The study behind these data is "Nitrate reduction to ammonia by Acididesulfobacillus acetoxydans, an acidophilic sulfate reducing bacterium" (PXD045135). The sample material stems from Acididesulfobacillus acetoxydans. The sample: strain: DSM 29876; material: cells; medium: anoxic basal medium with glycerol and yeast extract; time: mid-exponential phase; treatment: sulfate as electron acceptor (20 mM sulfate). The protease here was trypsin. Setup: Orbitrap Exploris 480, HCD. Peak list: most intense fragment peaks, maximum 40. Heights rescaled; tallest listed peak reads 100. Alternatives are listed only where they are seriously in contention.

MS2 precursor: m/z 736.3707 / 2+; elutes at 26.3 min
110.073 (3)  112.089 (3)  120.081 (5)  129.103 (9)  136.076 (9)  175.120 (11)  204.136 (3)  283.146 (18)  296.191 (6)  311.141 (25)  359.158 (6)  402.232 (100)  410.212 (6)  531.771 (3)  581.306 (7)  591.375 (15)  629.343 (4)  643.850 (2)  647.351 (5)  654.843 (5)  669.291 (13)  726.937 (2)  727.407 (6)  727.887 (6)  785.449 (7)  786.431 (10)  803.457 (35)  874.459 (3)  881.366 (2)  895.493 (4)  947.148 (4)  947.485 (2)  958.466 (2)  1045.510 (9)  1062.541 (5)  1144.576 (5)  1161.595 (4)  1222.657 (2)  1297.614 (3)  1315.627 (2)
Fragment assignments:
y1 +R 175.12
y4 +LFR 591.38
y6 +PD 803.46
y6^2+ 402.23
y9 +SGD 1062.54
y9^2+ 531.77
y10 +V 1161.60
y10^2+ 581.31
y11^2+ +F 654.84
b2 +YF 311.14
b3 +V 410.21
b6 +SGD 669.29
b8 +PD 881.37
b11 +LFR 1297.61
y6-H2O 785.45
y6-NH3 786.43
y8-NH3 958.47
y9-NH3 1045.51
y10-NH3 1144.58
a2 283.15
internal VSGD 359.16
internal PDLFR 629.34
imm R-NH3 112.09
imm F 120.08
imm Y 136.08
First choice: YFVSGDPDLFRR
Estimated probability: 0.99
Other possibilities: -
Modified residues: none; Calculated mass: 1470.7256 Da; Intensity explained: 84%; From protein: Glutamate racemase (murI, A0A8S0XA50); Organism: Acididesulfobacillus acetoxydans; Residues whose order the peaks leave open: S4-D6, P7-D8, L9-R11